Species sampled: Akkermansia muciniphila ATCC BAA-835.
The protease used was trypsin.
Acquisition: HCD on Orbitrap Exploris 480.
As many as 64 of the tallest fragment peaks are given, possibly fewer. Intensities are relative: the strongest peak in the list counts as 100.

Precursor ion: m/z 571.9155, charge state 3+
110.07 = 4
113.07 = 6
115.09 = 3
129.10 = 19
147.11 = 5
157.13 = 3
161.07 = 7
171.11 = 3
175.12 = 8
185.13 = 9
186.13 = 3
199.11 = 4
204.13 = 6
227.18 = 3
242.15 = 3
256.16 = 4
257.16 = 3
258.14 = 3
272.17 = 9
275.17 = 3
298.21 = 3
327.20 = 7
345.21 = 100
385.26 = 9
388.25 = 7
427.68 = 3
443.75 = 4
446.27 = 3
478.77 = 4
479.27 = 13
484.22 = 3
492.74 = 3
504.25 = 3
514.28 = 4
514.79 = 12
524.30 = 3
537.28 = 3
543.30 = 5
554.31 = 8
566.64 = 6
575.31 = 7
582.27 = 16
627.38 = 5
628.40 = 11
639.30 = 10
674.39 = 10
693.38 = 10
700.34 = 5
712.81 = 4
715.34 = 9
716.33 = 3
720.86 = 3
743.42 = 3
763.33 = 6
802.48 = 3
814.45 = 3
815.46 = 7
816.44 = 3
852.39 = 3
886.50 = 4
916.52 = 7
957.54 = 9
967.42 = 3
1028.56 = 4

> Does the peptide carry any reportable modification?
Yes, the peptide bears oxidation on M4.

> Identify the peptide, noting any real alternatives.
GMTM[Oxidation]NPVDHPNGGGEGK (secure)

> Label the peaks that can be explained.
110.07 → imm H
129.10 → y1-H2O
147.11 → y1
161.07 → a2
204.13 → y2
484.22 → y10++
582.27 → y12++
639.30 → y13++
712.81 → y14++
715.34 → y8
763.33 → y15++
852.39 → y9
967.42 → y10

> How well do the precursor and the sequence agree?
Against the calculated m/z of 571.9155, the error is 0.0 ppm.

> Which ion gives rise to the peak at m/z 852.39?
The peak at m/z 852.39 is y9: the last 9 residues (HPNGGGEGK), charge 1+.